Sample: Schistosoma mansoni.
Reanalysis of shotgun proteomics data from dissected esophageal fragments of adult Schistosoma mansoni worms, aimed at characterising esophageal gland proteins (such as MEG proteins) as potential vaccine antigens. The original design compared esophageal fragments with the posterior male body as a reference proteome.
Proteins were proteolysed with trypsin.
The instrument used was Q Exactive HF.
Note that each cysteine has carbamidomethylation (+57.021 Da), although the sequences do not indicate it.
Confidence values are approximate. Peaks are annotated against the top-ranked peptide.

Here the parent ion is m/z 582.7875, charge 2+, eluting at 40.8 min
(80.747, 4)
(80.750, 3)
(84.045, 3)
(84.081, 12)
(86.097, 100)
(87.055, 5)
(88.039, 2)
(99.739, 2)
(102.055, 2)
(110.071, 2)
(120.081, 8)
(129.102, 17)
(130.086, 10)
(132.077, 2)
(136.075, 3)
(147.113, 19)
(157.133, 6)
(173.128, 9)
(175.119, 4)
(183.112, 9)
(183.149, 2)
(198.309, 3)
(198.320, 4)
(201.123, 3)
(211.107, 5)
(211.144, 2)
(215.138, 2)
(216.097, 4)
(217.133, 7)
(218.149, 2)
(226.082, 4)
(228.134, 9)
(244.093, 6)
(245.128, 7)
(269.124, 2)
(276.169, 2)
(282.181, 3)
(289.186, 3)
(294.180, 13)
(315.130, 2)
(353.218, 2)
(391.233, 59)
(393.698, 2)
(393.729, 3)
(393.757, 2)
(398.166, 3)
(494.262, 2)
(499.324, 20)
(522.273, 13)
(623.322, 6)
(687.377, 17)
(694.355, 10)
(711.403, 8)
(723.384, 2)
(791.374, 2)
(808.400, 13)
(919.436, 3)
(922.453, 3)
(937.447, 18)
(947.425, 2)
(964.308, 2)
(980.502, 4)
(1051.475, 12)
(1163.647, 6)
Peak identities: y1 = 147.113, y2 = 294.180, y3 = 391.233, y4 = 522.273, y5 = 623.322, y6 = 694.355, y7 = 808.400, y8 = 937.447, y9 = 1051.475, b2 = 228.134, y1-H2O = 129.102, y1-NH3 = 130.086, y2-H2O = 276.169, y7-NH3 = 791.374, y8-H2O = 919.436, b2-NH3 = 211.107, int(NE-CO) = 216.097, int(PF-CO) = 217.133, int(NE-H2O) = 226.082, int(NE) = 244.093, int(PF) = 245.128, int(ENA) = 315.130, immonium E-H2O = 84.045, immonium K-NH3 = 84.081, immonium L/I = 86.097, immonium N = 87.055, immonium E = 102.055, immonium F = 120.081
Best hit: INENATMPFK (confident)
Modifications: none | Chemical formula: C51H81N13O16S | Calculated mass: 1163.5645 Da | Explained intensity: 71% | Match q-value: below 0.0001 | Observed mass: 1163.560 Da